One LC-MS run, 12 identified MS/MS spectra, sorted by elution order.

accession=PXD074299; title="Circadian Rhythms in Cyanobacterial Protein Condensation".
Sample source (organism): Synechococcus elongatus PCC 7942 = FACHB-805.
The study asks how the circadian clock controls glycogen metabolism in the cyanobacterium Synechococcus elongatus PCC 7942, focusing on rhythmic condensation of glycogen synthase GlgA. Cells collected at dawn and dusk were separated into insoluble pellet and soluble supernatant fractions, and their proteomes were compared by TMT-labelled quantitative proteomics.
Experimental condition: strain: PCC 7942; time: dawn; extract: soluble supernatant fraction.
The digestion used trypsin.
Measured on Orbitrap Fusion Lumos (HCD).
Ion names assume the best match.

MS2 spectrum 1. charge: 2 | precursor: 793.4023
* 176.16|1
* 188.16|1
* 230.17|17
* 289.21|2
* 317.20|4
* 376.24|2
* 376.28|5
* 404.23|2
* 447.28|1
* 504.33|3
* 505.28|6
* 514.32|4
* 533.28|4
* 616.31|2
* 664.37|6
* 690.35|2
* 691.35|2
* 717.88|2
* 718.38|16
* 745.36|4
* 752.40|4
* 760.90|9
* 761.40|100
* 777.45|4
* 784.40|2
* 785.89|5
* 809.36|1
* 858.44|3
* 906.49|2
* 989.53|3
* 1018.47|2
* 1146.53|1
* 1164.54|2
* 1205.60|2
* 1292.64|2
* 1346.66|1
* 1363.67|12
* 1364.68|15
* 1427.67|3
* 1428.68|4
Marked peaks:
y1+ +K[TMT6plex]: 376.28
y2+ +Q: 504.33
y3+ +C[Carbamidomethyl]: 664.37
y4+ +L: 777.45
y5+ +E: 906.49
b1+ +[TMT6plex]-S: 317.20
b2+ +S: 404.23
b3+ +E: 533.28
b5+ +M[Oxidation]E: 809.36
y6-CH4SO+: 989.53
y8-CH4SO+: 1205.60
b4-CH4SO+: 616.31
b5-CH4SO+: 745.36
b6-CH4SO+: 858.44
b7-CH4SO+: 1018.47
b8-CH4SO+: 1146.53
a1+: 289.21
a2+: 376.24
a3+: 505.28
parent-CH4SO++: 761.40
parent-H2O++: 784.40
whole tag: 230.17
Top candidate: [TMT6plex]-SSEM[Oxidation]ELC[Carbamidomethyl]QK[TMT6plex]
Posterior probability: 0.99
Also possible: none
Precursor error: +0.5 ppm; Order not shown by the fragments: none

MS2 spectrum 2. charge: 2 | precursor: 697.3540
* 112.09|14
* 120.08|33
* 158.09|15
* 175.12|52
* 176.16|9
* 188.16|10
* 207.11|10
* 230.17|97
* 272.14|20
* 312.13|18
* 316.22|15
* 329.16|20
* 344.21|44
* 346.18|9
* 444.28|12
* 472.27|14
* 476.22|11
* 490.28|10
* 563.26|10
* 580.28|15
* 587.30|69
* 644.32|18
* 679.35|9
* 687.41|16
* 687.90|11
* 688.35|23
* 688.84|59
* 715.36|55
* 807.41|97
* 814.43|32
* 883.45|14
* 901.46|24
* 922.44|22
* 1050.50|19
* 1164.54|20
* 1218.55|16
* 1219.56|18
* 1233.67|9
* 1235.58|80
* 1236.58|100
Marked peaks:
y1+ +R: 175.12
y3+ +GN: 346.18
y5+ +SF: 580.28
y6+ +V: 679.35
y8+ +GA: 807.41
y9+ +D: 922.44
y10+ +Q: 1050.50
b1+ +[TMT6plex]-N: 344.21
b2+ +Q: 472.27
b3+ +D: 587.30
b4+ +G: 644.32
b5+ +A: 715.36
b6+ +V: 814.43
b7+ +S: 901.46
y1-NH3+: 158.09
y2-NH3+: 272.14
y3-NH3+: 329.16
y4-NH3+: 476.22
y5-NH3+: 563.26
b7-H2O+: 883.45
a1+: 316.22
a2+: 444.28
parent-H2O++: 688.35
parent-NH3++: 688.84
R-NH3 immonium: 112.09
F immonium: 120.08
whole tag: 230.17
Top candidate: [TMT6plex]-NQDGAVSFGNR
Posterior probability: 0.99
Also possible: none
Precursor error: -1.0 ppm; Order not shown by the fragments: G9-N10

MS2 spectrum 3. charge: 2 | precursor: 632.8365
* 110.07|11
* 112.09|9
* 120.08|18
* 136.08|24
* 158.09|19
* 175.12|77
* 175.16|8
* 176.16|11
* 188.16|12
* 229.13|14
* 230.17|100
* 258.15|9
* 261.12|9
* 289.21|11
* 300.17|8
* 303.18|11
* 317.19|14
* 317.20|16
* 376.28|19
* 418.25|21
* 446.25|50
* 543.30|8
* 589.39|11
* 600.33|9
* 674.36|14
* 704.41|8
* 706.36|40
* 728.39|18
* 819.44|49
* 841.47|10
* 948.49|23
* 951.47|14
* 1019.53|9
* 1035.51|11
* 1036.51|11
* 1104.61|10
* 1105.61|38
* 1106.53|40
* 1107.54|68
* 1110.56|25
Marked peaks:
y1+ +R: 175.12
y3+ +AA: 317.19
b1+ +[TMT6plex]-S: 317.20
b2+ +E: 446.25
b3+ +P: 543.30
b4+ +Y: 706.36
b5+ +I: 819.44
b6+ +E: 948.49
b7+ +A: 1019.53
y1-NH3+: 158.09
y2-NH3+: 229.13
y3-NH3+: 300.17
a1+: 289.21
a2+: 418.25
internal PY: 261.12
R-NH3 immonium: 112.09
Y immonium: 136.08
whole tag: 230.17
Top candidate: [TMT6plex]-SEPYIEAAR
Posterior probability: 0.90
Also possible: none
Precursor error: -6.1 ppm; Order not shown by the fragments: none

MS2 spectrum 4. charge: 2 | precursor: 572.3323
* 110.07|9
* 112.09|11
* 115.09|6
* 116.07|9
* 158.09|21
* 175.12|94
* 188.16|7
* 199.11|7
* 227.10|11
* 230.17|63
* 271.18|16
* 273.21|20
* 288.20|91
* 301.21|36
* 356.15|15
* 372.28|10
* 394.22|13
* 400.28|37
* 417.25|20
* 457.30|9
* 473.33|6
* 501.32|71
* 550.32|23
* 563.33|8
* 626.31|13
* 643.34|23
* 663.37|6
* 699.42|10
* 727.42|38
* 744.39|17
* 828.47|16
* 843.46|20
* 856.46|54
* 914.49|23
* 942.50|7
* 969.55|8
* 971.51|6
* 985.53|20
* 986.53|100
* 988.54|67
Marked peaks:
y1+ +R: 175.12
y2+ +L: 288.20
y3+ +E: 417.25
y5+ +PE: 643.34
y6+ +T: 744.39
y7+ +V: 843.46
b1+ +[TMT6plex]-A: 301.21
b2+ +V: 400.28
b3+ +T: 501.32
b5+ +PE: 727.42
b6+ +E: 856.46
b7+ +L: 969.55
y1-NH3+: 158.09
y2-NH3+: 271.18
y5-NH3+: 626.31
a1+: 273.21
a2+: 372.28
a3+: 473.33
a5+: 699.42
a6+: 828.47
parent-H2O++: 563.33
internal TP: 199.11
internal PE: 227.10
internal PEE: 356.15
R-NH3 immonium: 112.09
whole tag: 230.17
Top candidate: [TMT6plex]-AVTPEELR
Posterior probability: 0.99
Also possible: none
Precursor error: +0.2 ppm; Order not shown by the fragments: P4-E5

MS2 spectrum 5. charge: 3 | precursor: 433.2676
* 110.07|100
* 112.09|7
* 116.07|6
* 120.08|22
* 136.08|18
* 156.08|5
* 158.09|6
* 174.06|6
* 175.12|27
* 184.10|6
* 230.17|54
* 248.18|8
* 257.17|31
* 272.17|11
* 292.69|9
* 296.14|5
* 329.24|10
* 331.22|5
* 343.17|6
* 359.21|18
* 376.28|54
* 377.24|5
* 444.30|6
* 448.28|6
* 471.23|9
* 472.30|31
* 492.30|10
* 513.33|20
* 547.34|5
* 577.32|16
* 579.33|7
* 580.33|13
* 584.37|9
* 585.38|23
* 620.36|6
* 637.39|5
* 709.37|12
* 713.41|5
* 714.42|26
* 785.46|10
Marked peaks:
y1+ +K[TMT6plex]: 376.28
y2+ +H: 513.33
y2++: 257.17
y3+ +A: 584.37
y3++: 292.69
y4+ +E: 713.41
b1+ +[TMT6plex]-E: 359.21
b2+ +I: 472.30
b3+ +L: 585.38
b4+ +E: 714.42
b5+ +A: 785.46
a1+: 331.22
a2+: 444.30
H immonium: 110.07
whole tag: 230.17
Top candidate: [TMT6plex]-EILEAHK[TMT6plex]
Posterior probability: 0.99
Also possible: none
Precursor error: +0.2 ppm; Order not shown by the fragments: none

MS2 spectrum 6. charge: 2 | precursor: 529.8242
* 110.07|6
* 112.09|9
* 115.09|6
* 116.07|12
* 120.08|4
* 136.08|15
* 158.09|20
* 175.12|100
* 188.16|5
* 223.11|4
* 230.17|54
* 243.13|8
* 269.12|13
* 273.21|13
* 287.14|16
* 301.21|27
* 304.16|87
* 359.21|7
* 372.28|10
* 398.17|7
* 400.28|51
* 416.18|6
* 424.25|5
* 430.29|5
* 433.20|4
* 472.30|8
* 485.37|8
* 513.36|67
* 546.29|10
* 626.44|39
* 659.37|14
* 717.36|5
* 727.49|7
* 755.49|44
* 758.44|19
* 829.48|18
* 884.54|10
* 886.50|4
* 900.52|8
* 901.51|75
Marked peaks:
y1+ +R: 175.12
y2+ +E: 304.16
y3+ +E: 433.20
y4+ +L: 546.29
y5+ +I: 659.37
y6+ +V: 758.44
b1+ +[TMT6plex]-A: 301.21
b2+ +V: 400.28
b3+ +I: 513.36
b4+ +L: 626.44
b5+ +E: 755.49
y1-NH3+: 158.09
y2-NH3+: 287.14
y3-NH3+: 416.18
a1+: 273.21
a2+: 372.28
a3+: 485.37
a5+: 727.49
internal LE: 243.13
R-NH3 immonium: 112.09
whole tag: 230.17
Top candidate: [TMT6plex]-AVILEER
Posterior probability: 0.99
Also possible: none
Precursor error: +0.4 ppm; Order not shown by the fragments: none

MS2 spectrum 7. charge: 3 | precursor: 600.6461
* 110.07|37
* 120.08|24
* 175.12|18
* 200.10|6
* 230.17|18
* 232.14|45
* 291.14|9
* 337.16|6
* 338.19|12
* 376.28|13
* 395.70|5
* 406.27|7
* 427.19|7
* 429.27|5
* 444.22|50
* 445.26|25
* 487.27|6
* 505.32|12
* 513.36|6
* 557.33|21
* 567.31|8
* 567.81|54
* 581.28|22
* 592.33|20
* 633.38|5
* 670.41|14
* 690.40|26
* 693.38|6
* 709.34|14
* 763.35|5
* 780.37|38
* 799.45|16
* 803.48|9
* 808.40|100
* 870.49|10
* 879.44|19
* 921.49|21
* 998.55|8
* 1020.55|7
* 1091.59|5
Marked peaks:
y1+ +R: 175.12
y2+ +G: 232.14
y4+ +PD: 444.22
y5+ +H: 581.28
y5++: 291.14
y6+ +Q: 709.34
y7+ +A: 780.37
y8+ +V: 879.44
b3+ +[TMT6plex]-GGT: 445.26
b4+ +F: 592.33
b5+ +T: 693.38
b6+ +D: 808.40
b7+ +I: 921.49
b8+ +V: 1020.55
b9+ +A: 1091.59
y4-NH3+: 427.19
y7-NH3+: 763.35
internal AQ: 200.10
internal AQH: 337.16
H immonium: 110.07
F immonium: 120.08
whole tag: 230.17
Top candidate: [TMT6plex]-GGTFTDIVAQHPDGR
Posterior probability: 0.99
Also possible: none
Precursor error: -0.0 ppm; Order not shown by the fragments: G1-T3, P12-D13

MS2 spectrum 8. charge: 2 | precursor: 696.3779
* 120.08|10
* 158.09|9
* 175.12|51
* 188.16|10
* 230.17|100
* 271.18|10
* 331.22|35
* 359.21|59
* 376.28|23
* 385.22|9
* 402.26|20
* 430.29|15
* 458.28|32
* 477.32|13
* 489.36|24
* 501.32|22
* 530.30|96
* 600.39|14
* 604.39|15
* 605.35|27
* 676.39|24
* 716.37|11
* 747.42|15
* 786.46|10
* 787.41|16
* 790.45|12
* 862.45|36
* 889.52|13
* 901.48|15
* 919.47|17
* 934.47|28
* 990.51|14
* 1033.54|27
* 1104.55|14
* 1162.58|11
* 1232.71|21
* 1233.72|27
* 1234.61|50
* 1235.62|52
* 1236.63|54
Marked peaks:
y1+ +R: 175.12
y5+: 530.30
y7+ +AD: 716.37
y8+ +A: 787.41
y9+ +F: 934.47
y10+ +V: 1033.54
b1+ +[TMT6plex]-E: 359.21
b2+ +V: 458.28
b3+ +F: 605.35
b4+ +A: 676.39
b5+ +A: 747.42
b6+ +D: 862.45
b7+ +G: 919.47
b8+ +A: 990.51
b9+ +N: 1104.55
y1-NH3+: 158.09
y2-NH3+: 271.18
y3-NH3+: 385.22
a1+: 331.22
a2+: 430.29
F immonium: 120.08
whole tag: 230.17
Top candidate: [TMT6plex]-EVFAADGANLR
Posterior probability: 0.99
Also possible: none
Precursor error: +0.3 ppm; Order not shown by the fragments: none

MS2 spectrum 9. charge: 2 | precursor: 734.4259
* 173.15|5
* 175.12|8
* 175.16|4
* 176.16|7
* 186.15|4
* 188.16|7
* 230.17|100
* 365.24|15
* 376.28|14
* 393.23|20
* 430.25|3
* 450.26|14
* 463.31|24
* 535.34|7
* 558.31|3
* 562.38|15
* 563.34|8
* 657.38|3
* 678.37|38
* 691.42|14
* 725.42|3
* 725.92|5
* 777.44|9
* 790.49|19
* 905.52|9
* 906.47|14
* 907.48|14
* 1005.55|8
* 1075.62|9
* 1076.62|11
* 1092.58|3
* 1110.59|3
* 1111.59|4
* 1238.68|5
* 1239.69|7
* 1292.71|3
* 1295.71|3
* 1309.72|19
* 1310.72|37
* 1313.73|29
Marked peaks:
y1+ +K[TMT6plex]: 376.28
y2+ +S: 463.31
y3+ +V: 562.38
y4+ +E: 691.42
y5+ +V: 790.49
y6+ +D: 905.52
y8+ +GL: 1075.62
b1+ +[TMT6plex]-Y: 393.23
b2+ +G: 450.26
b3+ +L: 563.34
b4+ +D: 678.37
b5+ +V: 777.44
b7+ +EV: 1005.55
b8+ +S: 1092.58
a1+: 365.24
a3+: 535.34
parent-H2O++: 725.42
whole tag: 230.17
y8+ isotope: 1076.62
Top candidate: [TMT6plex]-YGLDVEVSK[TMT6plex]
Posterior probability: 0.99
Also possible: none
Precursor error: -0.9 ppm; Order not shown by the fragments: none

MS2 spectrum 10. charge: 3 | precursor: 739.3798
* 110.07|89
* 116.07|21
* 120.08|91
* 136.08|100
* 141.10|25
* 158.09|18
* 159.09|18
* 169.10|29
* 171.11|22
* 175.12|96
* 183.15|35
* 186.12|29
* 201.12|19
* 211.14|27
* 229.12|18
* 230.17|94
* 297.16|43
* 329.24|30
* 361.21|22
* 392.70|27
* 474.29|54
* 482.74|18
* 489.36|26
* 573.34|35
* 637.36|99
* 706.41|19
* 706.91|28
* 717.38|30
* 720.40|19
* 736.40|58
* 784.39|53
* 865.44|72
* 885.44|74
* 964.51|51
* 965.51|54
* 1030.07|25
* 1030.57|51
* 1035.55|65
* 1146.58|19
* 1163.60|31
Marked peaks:
y1+ +R: 175.12
y5+: 573.34
y6+ +Y: 736.40
y7+ +E: 865.44
y8+ +V: 964.51
y9+ +A: 1035.55
y10+ +Q: 1163.60
b1+ +[TMT6plex]-M: 361.21
b2+ +L: 474.29
b3+ +Y: 637.36
b4+ +M[Oxidation]: 784.39
b5+ +T: 885.44
y1-NH3+: 158.09
y10-NH3+: 1146.58
b4-CH4SO+: 720.40
internal PA-CO: 141.10
internal PA: 169.10
internal AV: 171.11
internal VE-CO: 201.12
internal VE: 229.12
internal PAQ: 297.16
Y immonium: 136.08
whole tag: 230.17
y8+ isotope: 965.51
Top candidate: [TMT6plex]-MLYM[Oxidation]TPAQAVEYGLIDR
Posterior probability: 0.99
Also possible: none
Precursor error: -2.0 ppm; Order not shown by the fragments: P6-A7, G13-D16

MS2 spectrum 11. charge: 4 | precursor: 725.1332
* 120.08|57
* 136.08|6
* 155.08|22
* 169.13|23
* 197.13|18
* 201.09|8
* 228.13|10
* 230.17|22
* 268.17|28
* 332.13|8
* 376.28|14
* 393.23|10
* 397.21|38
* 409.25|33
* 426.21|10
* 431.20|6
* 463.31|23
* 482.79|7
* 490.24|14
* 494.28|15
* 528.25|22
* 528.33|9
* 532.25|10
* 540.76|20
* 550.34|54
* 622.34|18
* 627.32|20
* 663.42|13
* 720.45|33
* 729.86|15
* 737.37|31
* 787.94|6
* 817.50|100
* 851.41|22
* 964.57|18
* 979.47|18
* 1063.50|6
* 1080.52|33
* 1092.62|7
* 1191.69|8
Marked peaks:
y1+ +K[TMT6plex]: 376.28
y2+ +S: 463.31
y3+ +S: 550.34
y4+ +L: 663.42
y5+ +G: 720.45
y6+ +P: 817.50
y6++: 409.25
y7+ +F: 964.57
y7++: 482.79
y8+ +Q: 1092.62
y9+ +V: 1191.69
b1+ +[TMT6plex]-Y: 393.23
b2+ +T: 494.28
b3+ +Q: 622.34
b4+ +D: 737.37
b5+ +N: 851.41
b6+ +Q: 979.47
b7+ +T: 1080.52
b7-NH3+: 1063.50
internal PG: 155.08
internal PV-CO: 169.13
internal PV: 197.13
internal AE: 201.09
internal VQ: 228.13
internal PVA: 268.17
internal AEM: 332.13
internal PVAE: 397.21
internal VAEM: 431.20
internal PVAEM: 528.25
internal PVAEMV: 627.32
F immonium: 120.08
Y immonium: 136.08
whole tag: 230.17
Top candidate: [TMT6plex]-YTQDNQTPVAEMVVQFPGLSSK[TMT6plex]
Posterior probability: 0.99
Also possible: none
Precursor error: -0.3 ppm; Order not shown by the fragments: P8-V13

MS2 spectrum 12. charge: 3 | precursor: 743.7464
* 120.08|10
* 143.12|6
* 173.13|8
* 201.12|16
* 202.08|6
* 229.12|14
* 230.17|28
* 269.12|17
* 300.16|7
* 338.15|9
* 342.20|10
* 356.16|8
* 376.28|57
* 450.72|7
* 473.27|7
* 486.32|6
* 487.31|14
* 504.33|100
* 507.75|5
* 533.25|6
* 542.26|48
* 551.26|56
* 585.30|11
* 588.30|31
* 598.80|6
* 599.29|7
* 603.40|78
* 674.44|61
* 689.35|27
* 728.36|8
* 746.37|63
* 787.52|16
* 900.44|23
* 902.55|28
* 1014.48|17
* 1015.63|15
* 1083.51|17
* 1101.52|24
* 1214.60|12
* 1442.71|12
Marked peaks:
y1+ +K[TMT6plex]: 376.28
y2+ +Q: 504.33
y3+ +V: 603.40
y4+ +A: 674.44
y5+ +L: 787.52
y6+ +D: 902.55
y7+ +L: 1015.63
b2+ +[TMT6plex]-GW: 473.27
b3+ +D: 588.30
b4+ +T: 689.35
b5+ +G: 746.37
b7+ +PG: 900.44
b8+ +N: 1014.48
b9+ +S: 1101.52
b10+ +L: 1214.60
b12+ +LD: 1442.71
y2-H2O+: 486.32
y2-NH3+: 487.31
b5-H2O+: 728.36
b9-H2O+: 1083.51
internal SL-CO: 173.13
internal SL: 201.12
internal NS: 202.08
internal LD: 229.12
internal PGN: 269.12
internal DLA: 300.16
internal LLD: 342.20
internal PGNS: 356.16
whole tag: 230.17
Top candidate: [TMT6plex]-GWDTGPGNSLLDLAVQK[TMT6plex]
Posterior probability: 0.99
Also possible: none
Precursor error: -1.5 ppm; Order not shown by the fragments: G1-W2, P6-G7